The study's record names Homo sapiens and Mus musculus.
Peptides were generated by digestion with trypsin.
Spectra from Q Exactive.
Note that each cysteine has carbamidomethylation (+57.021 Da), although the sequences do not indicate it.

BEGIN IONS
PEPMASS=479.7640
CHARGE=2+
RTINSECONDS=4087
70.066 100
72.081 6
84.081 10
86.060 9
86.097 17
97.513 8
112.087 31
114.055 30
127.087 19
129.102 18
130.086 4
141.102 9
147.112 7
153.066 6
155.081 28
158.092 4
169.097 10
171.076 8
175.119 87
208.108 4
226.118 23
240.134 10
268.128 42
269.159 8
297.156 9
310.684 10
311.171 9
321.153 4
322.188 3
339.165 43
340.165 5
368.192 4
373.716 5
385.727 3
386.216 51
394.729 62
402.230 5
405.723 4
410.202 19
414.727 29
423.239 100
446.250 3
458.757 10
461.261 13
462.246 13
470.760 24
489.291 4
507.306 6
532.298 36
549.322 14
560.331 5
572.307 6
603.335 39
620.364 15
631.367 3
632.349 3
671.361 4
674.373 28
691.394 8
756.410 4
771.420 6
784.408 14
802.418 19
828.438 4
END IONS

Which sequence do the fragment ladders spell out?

The 2+ precursor at m/z 479.7640 corresponds to a neutral mass of 957.513 Da.

We read the y series from the C-terminus, starting from water plus a proton (19.018):
y1 175.119: +156.101 = R
y ion 549.322: +374.203 = unidentified residues
y ion 620.364: +71.042 = A
y ion 691.394: +71.030 = A
From the last y ion to the whole peptide (MH+): 267.13 = unidentified residues

From a start of one proton (1.007), the b ions read from the N-terminal end:
b1 114.055: +113.048 = A with the terminal +42.01
b2 171.076: +57.021 = G
b3 268.128: +97.052 = P
b4 339.165: +71.037 = A
b5 410.202: +71.037 = A
b ion 784.408: +374.206 = unidentified residues
From: last b ion; to: whole peptide (MH+ - H2O); difference: 156.10 = R

The steps fix [Acetyl]-AGPAA[374.206 Da]R, where a mass stands for residues that they leave open.

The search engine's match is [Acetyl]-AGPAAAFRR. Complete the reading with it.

- AFR: calculated 374.207, observed 374.206
Peptide mass: 957.514 Da (calculated).

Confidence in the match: confident, 99%
Fragment annotation:
m/z 175.119: y1
m/z 549.322: y4
m/z 620.364: y5
m/z 310.684: y5^2
m/z 691.394: y6
m/z 394.729: y7^2
m/z 423.239: y8^2
m/z 114.055: b1
m/z 171.076: b2
m/z 268.128: b3
m/z 339.165: b4
m/z 410.202: b5
m/z 784.408: b8
m/z 158.092: y1-NH3
m/z 461.261: y3-NH3
m/z 532.298: y4-NH3
m/z 603.335: y5-NH3
m/z 674.373: y6-NH3
m/z 771.420: y7-NH3
m/z 386.216: y7-NH3^2
m/z 828.438: y8-NH3
m/z 414.727: y8-NH3^2
m/z 153.066: b2-H2O
m/z 321.153: b4-H2O
m/z 86.060: a1
m/z 240.134: a3
m/z 311.171: a4
m/z 756.410: a8
m/z 470.760: p-H2O^2
m/z 127.087: internal GP-CO
m/z 141.102: internal PA-CO
m/z 155.081: internal GP
m/z 169.097: internal PA
m/z 226.118: internal GPA
m/z 297.156: internal GPAA
m/z 446.250: internal AAFR
m/z 70.066: imm. P
m/z 112.087: imm. R-NH3